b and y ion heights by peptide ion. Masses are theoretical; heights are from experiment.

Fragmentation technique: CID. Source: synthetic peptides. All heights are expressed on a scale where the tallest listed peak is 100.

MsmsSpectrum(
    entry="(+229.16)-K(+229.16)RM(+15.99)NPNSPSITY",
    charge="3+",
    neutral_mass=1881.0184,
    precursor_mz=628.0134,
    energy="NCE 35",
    peaks={182.081: (4, "y1"), 283.129: (26, "y2"), 502.807: (8, "b4++"), 580.298: (5, "y5"), 608.355: (4, "b6++"), 651.871: (14, "b7++"), 743.529: (47, "b2"), 800.456: (100, "b10++"), 850.980: (47, "b11++"), 878.425: (1, "y8")}
)

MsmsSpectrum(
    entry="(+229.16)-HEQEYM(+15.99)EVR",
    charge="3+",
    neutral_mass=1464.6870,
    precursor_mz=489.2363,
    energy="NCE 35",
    peaks={175.119: (11, "y1"), 248.639: (6, "b2++"), 274.187: (57, "y2"), 275.636: (13, "y4++"), 312.669: (70, "b3++"), 357.168: (28, "y5++"), 367.229: (38, "b1"), 377.190: (100, "b4++"), 403.230: (28, "y3"), 421.689: (4, "y6++"), 458.722: (55, "b5++"), 496.272: (21, "b2"), 532.239: (40, "b6++"), 550.265: (47, "y4"), 596.761: (81, "b7++"), 624.330: (13, "b3"), 646.295: (6, "b8++"), 713.329: (45, "y5"), 753.373: (17, "b4"), 842.371: (28, "y6"), 916.436: (4, "b5")}
)

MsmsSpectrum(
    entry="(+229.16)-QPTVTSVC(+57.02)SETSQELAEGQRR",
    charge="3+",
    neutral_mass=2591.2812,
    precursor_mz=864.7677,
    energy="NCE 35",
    peaks={258.654: (5, "y4++"), 331.220: (4, "y2"), 358.229: (30, "b1"), 415.236: (10, "y7++"), 459.279: (3, "y3"), 479.757: (2, "y8++"), 516.300: (8, "y4"), 543.786: (3, "y9++"), 556.329: (5, "b3"), 587.302: (3, "y10++"), 637.826: (22, "y11++"), 645.343: (3, "y5"), 655.398: (10, "b4"), 702.347: (4, "y12++"), 716.380: (3, "y6"), 745.863: (7, "y13++"), 756.445: (9, "b5"), 825.879: (10, "y14++"), 829.464: (6, "y7"), 843.477: (82, "b6"), 875.413: (2, "y15++"), 918.929: (5, "y16++"), 942.546: (13, "b7"), 958.506: (7, "y8"), 969.453: (13, "y17++"), 1018.987: (5, "y18++"), 1069.511: (15, "y19++"), 1086.565: (3, "y9"), 1102.576: (9, "b8"), 1118.037: (100, "y20++"), 1173.597: (16, "y10"), 1189.608: (3, "b9"), 1209.592: (25, "b20++"), 1274.645: (2, "y11"), 1318.651: (7, "b10"), 1419.699: (2, "b11"), 1506.731: (1, "b12"), 1634.789: (2, "b13"), 1763.832: (2, "b14")}
)

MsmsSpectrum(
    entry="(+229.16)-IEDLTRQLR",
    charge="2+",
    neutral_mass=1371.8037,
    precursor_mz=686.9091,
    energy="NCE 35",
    peaks={288.203: (10, "y2"), 343.254: (10, "b1"), 393.751: (6, "y6++"), 416.262: (6, "y3"), 472.297: (26, "b2"), 479.282: (6, "b6++"), 543.311: (3, "b7++"), 572.363: (3, "y4"), 587.324: (100, "b3"), 599.853: (35, "b8++"), 786.494: (58, "y6"), 901.521: (16, "y7"), 957.557: (6, "b6"), 1030.564: (3, "y8"), 1198.699: (19, "b8")}
)

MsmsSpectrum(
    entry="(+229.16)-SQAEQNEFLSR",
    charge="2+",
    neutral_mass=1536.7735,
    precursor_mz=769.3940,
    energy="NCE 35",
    peaks={262.151: (5, "y2"), 317.202: (21, "b1"), 375.235: (7, "y3"), 445.261: (38, "b2"), 516.298: (36, "b3"), 522.303: (84, "y4"), 645.341: (86, "b4"), 651.346: (13, "y5"), 773.399: (32, "b5"), 887.442: (30, "b6"), 893.448: (55, "y7"), 1016.485: (100, "b7"), 1022.490: (31, "y8"), 1093.527: (46, "y9"), 1163.553: (41, "b8"), 1221.586: (25, "y10"), 1276.637: (28, "b9"), 1363.669: (26, "b10")}
)